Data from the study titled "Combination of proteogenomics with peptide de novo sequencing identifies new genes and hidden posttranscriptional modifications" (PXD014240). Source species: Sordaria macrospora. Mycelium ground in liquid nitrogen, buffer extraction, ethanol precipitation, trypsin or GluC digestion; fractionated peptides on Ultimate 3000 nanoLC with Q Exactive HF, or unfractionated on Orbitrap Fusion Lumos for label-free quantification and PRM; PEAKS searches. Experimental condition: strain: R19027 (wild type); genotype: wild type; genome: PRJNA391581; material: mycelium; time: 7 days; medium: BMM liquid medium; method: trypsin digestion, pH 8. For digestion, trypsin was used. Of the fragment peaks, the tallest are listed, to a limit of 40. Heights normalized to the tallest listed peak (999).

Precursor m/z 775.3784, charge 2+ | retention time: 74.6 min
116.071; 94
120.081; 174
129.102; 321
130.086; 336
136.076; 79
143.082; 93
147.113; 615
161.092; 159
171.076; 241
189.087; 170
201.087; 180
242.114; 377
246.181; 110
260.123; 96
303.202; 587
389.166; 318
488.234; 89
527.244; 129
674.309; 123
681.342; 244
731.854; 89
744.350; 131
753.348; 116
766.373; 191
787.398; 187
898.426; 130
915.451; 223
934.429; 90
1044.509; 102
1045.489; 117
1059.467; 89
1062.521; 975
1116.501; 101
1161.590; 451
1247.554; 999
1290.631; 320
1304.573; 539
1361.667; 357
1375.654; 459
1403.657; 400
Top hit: no peptide assigned
Precursor neutral mass: 1548.742 Da